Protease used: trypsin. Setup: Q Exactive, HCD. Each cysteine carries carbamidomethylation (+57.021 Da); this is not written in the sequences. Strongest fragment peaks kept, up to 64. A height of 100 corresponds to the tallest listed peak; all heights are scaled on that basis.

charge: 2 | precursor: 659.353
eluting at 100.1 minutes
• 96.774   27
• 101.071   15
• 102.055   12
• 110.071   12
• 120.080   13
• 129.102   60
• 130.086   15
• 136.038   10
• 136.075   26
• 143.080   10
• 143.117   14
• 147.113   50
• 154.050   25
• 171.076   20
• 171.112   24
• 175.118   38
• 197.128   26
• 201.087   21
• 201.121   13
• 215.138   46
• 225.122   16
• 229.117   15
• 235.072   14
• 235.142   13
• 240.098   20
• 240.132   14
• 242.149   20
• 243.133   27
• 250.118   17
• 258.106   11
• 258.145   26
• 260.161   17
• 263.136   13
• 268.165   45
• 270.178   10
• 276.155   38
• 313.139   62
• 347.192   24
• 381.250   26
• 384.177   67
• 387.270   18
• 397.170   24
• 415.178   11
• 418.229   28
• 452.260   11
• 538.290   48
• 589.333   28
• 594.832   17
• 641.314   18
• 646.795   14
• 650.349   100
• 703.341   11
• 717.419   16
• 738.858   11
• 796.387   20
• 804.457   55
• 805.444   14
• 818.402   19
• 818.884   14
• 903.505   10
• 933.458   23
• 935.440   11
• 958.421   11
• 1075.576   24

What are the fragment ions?
| m/z | ion |
|---|---|
| 102.055 | a1 |
| 175.118 | y1 |
| 215.138 | a2 |
| 225.122 | b2-18 |
| 243.133 | b2 |
| 387.270 | y3 |
| 397.170 | b4-18 |
| 415.178 | b4 |
| 452.260 | y8^2+ |
| 538.290 | y10^2+ |
| 589.333 | y5 |
| 594.832 | y11^2+ |
| 650.349 | p-18^2+ |
| 717.419 | y6 |
| 804.457 | y7 |
| 1075.576 | y10 |

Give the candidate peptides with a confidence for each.
ELGDVSKSDLVR 99%

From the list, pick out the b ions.
b2 and b4.

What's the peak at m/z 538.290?
m/z 538.290 is identified as y10^2+, representing the last 10 residues (GDVSKSDLVR), charge 2+.